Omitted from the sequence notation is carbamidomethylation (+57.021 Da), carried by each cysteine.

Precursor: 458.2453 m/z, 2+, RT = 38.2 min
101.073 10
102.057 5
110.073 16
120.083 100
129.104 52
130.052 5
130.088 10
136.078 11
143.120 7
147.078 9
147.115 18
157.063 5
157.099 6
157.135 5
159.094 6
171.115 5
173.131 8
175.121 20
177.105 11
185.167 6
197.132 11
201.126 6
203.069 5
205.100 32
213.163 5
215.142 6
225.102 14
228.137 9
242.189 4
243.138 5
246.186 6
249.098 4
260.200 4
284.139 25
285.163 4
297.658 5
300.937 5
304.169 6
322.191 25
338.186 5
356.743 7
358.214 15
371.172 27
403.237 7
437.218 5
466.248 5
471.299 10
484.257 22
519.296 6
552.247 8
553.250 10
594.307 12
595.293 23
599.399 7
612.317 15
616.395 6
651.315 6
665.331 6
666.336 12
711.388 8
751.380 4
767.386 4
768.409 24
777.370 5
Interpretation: FGVQISHQ (0.99)
PTMs: none
Calculated mass: 914.4610 Da
Error: +16.4 ppm
Intensity explained: 61%
Bonds covered: 7 of 7
Source protein: Homoserine kinase (thrB, A0AAW9K879)
Precursor neutral mass: 914.476 Da
What each peak is:
101.073	imm(Q)
110.073	imm(H)
120.083	imm(F)
129.104	internal-GV-CO
130.052	y1-NH3
147.078	y1
157.099	internal-GV
173.131	internal-IS-CO
177.105	a2
201.126	internal-IS
205.100	b2
225.102	internal-SH
228.137	internal-VQ
284.139	y2
297.658	y5-H2O++
304.169	b3
338.186	internal-ISH
371.172	y3
466.248	y4-H2O
484.257	y4
594.307	y5-H2O
595.293	y5-NH3
612.317	y5
711.388	y6
751.380	y7-NH3
768.409	y7

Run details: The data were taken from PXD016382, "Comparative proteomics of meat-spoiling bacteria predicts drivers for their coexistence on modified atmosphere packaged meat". Recorded for this sample: material: bacterial cells; medium: meat simulation medium; time: exponential growth phase. Proteins were cut into peptides with trypsin. MS2 spectra: HCD, acquired on Q Exactive HF-X.